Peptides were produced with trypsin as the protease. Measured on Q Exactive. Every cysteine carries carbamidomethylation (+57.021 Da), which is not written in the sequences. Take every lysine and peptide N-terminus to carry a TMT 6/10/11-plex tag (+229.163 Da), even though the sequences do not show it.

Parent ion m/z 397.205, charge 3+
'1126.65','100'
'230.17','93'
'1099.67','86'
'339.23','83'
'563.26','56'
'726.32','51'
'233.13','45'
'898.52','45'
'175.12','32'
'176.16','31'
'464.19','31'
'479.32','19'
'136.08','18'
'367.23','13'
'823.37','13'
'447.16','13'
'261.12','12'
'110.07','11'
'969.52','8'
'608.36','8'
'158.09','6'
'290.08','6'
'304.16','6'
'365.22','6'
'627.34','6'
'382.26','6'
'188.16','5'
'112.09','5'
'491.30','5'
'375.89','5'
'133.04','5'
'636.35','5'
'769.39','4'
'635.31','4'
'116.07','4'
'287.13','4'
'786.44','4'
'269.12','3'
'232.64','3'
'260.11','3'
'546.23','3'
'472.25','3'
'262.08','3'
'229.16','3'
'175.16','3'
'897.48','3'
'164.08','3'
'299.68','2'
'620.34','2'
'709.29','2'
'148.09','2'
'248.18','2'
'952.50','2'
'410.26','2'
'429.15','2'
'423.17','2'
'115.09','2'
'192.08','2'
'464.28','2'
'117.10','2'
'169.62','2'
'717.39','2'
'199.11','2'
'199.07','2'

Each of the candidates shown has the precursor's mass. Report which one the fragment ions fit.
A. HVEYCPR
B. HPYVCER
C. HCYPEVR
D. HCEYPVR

Option B. Matched b and y ions per candidate: 3 for A, 10 for B, 3 for C and 3 for D.

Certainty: 99%
Annotation:
110.07: Imm-H
112.09: Imm-R-NH3
133.04: Imm-C(cam)
136.08: Imm-Y
158.09: y1-NH3+
175.12: y1+
230.17: whole tag
232.64: b2++
287.13: y2-NH3+
304.16: y2+
339.23: a1+
367.23: b1+
423.17: internal-YVC
447.16: y3-NH3+
464.19: y3+
464.28: b2+
546.23: y4-NH3+
563.26: y4+
627.34: b3+
709.29: y5-NH3+
726.32: y5+
823.37: y6+